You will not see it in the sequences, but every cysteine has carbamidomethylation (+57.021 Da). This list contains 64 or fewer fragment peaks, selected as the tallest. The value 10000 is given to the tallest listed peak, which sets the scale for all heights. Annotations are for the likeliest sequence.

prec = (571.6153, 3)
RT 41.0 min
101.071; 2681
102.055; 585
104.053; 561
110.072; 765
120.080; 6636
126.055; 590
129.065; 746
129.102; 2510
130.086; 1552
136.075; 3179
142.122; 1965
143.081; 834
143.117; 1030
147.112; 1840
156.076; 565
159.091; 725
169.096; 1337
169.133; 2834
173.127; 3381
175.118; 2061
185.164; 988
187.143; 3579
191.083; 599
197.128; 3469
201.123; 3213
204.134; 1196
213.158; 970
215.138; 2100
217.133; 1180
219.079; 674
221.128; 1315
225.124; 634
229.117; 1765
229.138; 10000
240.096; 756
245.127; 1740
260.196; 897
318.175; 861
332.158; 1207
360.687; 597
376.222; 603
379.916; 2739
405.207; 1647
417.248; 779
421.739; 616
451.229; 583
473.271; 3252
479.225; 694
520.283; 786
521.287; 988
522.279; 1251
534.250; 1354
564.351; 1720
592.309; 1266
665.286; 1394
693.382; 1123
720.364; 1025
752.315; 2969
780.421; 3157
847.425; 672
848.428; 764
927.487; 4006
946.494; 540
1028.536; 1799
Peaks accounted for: 147.112 y1 +K | 204.134 y2 +G | 318.175 y3 +N | 405.207 y4 +S | 534.250 y5 +E | 665.286 y6 +M | 752.315 y7 +S | 245.127 b2 +(+26)-FA | 479.225 b4 +AY | 592.309 b5 +L | 720.364 b6 +Q | 848.428 b7 +Q | 129.102 y1-H2O | 130.086 y1-NH3 | 217.133 a2 | 451.229 a4 | 101.071 Imm-Q | 102.055 Imm-E | 104.053 Imm-M | 120.080 Imm-F | 136.075 Imm-Y
What it could be:
- (+26)-FAAYLQQLSMESNGK | 80%

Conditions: The specimen is from Saccharomycopsis capsularis. Sample details: strain: CBS7262; material: cells; time: vegetative growth, 3 days; medium: YPD agar. Digest: trypsin. Instrument: Q Exactive (fragmentation by HCD).